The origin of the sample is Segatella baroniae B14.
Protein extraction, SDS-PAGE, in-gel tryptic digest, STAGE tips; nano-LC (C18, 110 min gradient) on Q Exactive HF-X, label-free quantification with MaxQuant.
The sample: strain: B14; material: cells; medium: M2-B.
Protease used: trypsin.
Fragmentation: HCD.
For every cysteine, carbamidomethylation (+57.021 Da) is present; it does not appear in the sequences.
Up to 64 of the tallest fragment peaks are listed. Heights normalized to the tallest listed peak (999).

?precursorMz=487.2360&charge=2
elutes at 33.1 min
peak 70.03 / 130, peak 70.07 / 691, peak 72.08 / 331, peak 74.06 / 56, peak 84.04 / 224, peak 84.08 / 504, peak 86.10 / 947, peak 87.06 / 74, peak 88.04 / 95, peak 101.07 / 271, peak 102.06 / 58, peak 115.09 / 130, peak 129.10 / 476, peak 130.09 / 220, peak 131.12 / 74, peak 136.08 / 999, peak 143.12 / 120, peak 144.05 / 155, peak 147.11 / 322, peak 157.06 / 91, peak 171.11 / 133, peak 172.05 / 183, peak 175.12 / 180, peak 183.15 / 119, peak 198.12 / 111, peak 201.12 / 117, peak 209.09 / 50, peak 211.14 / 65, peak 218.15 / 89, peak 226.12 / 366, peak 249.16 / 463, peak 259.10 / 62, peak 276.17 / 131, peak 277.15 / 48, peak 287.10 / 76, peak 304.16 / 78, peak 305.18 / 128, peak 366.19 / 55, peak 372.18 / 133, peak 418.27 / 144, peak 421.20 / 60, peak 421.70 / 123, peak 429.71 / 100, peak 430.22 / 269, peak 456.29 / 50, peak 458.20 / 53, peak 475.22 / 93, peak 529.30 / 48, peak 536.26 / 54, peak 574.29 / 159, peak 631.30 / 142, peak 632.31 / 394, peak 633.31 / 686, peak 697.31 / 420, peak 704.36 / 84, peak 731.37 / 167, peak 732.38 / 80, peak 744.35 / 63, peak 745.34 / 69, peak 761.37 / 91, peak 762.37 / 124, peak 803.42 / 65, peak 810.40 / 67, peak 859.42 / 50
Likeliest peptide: YLSGNYEK
Estimated probability: 0.60
Competing matches: none
Peak labels: 136.08 -> imm. Y, 86.10 -> imm. L/I, 84.08 -> imm. K-NH3, 129.10 -> y_1-H2O, 249.16 -> a_2, 697.31 -> y_6, 147.11 -> y_1, 84.04 -> imm. E-H2O, 130.09 -> y_1-NH3, 372.18 -> internal-LSGN, 87.06 -> imm. N, 810.40 -> y_7, 259.10 -> internal-SGN, 421.20 -> b_4, 102.06 -> imm. E, 277.15 -> b_2